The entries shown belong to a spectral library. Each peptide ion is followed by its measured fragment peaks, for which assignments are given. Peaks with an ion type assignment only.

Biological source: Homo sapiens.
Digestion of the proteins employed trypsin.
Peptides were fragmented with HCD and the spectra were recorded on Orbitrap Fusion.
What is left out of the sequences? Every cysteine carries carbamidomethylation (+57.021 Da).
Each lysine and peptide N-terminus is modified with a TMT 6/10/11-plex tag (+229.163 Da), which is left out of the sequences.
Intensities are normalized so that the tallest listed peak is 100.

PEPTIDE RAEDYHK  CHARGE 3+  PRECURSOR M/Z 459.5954
110.071[39] immonium H
112.087[6] immonium R-NH3
136.076[12] immonium Y
230.170[51] intact tag
257.171[39] y2²⁺
293.679[13] b3²⁺
301.130[6] internal YH
338.702[22] y3²⁺
351.192[100] b4²⁺
376.275[57] y1
453.591[11] p-H2O³⁺
453.919[20] p-NH3³⁺
487.256[14] y6-H2O²⁺
501.251[9] b6²⁺
513.335[21] y2
676.397[30] y3
684.352[29] b4-NH3
701.378[33] b4
847.415[11] b5-NH3
864.438[10] b5
1001.503[5] b6
Est. probability: 0.90

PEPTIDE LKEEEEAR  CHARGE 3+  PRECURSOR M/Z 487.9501
158.092[13] y1-NH3
175.119[43] y1
230.170[67] intact tag
246.156[71] y2
375.197[8] y3
479.803[10] b4²⁺
481.943[10] p-H2O³⁺
544.323[43] b5²⁺
560.295[8] y7²⁺
608.846[100] b6²⁺
644.357[15] b7²⁺
Est. probability: 0.98

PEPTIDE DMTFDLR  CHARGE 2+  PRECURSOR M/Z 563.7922
112.087[1] immonium R-NH3
120.081[3] immonium F
158.093[3] y1-NH3
175.119[16] y1
230.170[7] intact tag
271.177[6] y2-NH3
288.203[100] y2
345.197[8] b1
448.243[1] a2
476.238[5] b2
549.291[1] a3
554.786[1] p-H2O²⁺
559.276[1] b3-H2O
577.286[8] b3
651.349[1] y5
696.359[2] a4
724.356[5] b4
782.387[6] y6
821.371[1] b5-H2O
839.382[82] b5
952.464[2] b6
Est. probability: 0.99

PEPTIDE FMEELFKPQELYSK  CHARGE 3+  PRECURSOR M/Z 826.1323
120.081[37] immonium F
230.170[100] intact tag
376.276[49] y1
377.239[21] b1
463.309[18] y2
508.280[13] b2
626.370[25] y3
637.324[11] b3
692.391[84] b7²⁺
725.934[17] y8²⁺
726.441[17] y8²⁺ M+1
739.456[25] y4
766.363[28] b4
799.478[11] y9²⁺
804.947[11] b9²⁺
805.448[12] b9²⁺ M+1
820.462[30] p-NH3³⁺
868.500[13] y5
869.466[23] b10²⁺
869.971[31] b10²⁺ M+1
879.445[21] b5
926.011[12] b11²⁺
926.515[17] b11²⁺ M+1
1007.542[13] b12²⁺
1026.519[19] b6
1093.610[96] y7
Est. probability: 0.99

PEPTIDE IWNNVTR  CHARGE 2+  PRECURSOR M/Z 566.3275
112.087[8] immonium R-NH3
158.092[12] y1-NH3
159.091[5] immonium W
175.119[79] y1
230.170[79] intact tag
259.140[27] y2-NH3
276.167[9] y2
301.130[4] internal WN
315.259[37] a1
343.254[58] b1
358.207[3] y3-NH3
375.235[5] y3
415.174[3] internal WNN
472.252[8] y4-NH3
489.277[8] y4
514.243[3] internal WNNV
529.334[17] b2
557.323[21] p-H2O²⁺
557.819[34] p-NH3²⁺
586.295[7] y5-NH3
603.321[18] y5
643.377[39] b3
729.426[11] a4
740.394[5] b4-NH3
757.421[85] b4
772.375[5] y6-NH3
789.402[100] y6
828.495[13] a5
856.490[42] b5
929.541[3] a6
939.530[6] b6-H2O
957.538[24] b6
Est. probability: 0.99